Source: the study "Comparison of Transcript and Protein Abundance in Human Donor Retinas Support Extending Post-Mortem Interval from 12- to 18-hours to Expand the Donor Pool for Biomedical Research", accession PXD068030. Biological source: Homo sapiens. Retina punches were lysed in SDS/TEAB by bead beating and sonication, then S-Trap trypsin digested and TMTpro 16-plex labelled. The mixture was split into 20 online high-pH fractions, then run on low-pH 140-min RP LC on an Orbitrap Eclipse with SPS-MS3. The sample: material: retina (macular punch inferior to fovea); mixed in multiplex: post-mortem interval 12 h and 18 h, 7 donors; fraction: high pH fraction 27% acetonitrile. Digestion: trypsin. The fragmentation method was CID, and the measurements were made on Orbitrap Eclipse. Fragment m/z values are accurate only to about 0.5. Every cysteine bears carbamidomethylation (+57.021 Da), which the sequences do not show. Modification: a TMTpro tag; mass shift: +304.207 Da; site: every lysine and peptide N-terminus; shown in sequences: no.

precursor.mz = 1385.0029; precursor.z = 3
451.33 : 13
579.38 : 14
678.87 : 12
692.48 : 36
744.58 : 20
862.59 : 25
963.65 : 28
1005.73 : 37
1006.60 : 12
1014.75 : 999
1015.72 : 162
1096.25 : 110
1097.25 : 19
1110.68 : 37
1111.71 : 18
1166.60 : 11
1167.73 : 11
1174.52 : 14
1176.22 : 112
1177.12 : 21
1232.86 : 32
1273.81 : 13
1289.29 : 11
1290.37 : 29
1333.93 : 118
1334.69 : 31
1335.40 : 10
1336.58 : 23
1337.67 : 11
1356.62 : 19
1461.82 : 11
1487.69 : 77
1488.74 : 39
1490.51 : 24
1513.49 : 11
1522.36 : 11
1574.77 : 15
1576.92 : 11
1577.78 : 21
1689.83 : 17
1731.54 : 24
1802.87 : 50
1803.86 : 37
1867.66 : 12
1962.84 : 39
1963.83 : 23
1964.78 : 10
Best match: DGEGSCYTSLISDICYPPQEDSTYFTGILQK
Conf.: high
Molecular formula: C170[13C]14H280N38[15N]4O62S2; Theoretical neutral mass: 4151.9841 Da; Precursor error: +0.7 ppm; Intensity explained: 82%; Cleavages seen: 16 of 30; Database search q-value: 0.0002; Protein: Reticulon-1 (RTN1, Q16799); Taxon: Homo sapiens; Residues the ladder does not order: D1-T8, S9-I11, P17-E20, S22-T23, G27-I28
Matched peaks:
451.33 : 13 y1
579.38 : 14 y2
678.87 : 12 ?
692.48 : 36 y3
744.58 : 20 ?
862.59 : 25 y5
963.65 : 28 y6
1005.73 : 37 y15-H2O(2+)
1006.60 : 12 ?
1014.75 : 999 y15(2+)
1015.72 : 162 ?
1096.25 : 110 y16(2+)
1097.25 : 19 ?
1110.68 : 37 y7
1111.71 : 18 y7 13C
1166.60 : 11 ?
1167.73 : 11 ?
1174.52 : 14 b8
1176.22 : 112 y17(2+)
1177.12 : 21 ?
1232.86 : 32 y18(2+)
1273.81 : 13 y8
1289.29 : 11 ?
1290.37 : 29 y19(2+)
1333.93 : 118 y20(2+)
1334.69 : 31 ?
1335.40 : 10 ?
1336.58 : 23 ?
1337.67 : 11 ?
1356.62 : 19 ?
1461.82 : 11 y10
1487.69 : 77 b11
1488.74 : 39 b11 13C
1490.51 : 24 y23(2+)
1513.49 : 11 ?
1522.36 : 11 ?
1574.77 : 15 b12
1576.92 : 11 y11
1577.78 : 21 ?
1689.83 : 17 b13
1731.54 : 24 b28(2+)
1802.87 : 50 b14
1803.86 : 37 b14 13C
1867.66 : 12 ?
1962.84 : 39 b15
1963.83 : 23 b15 13C
1964.78 : 10 ?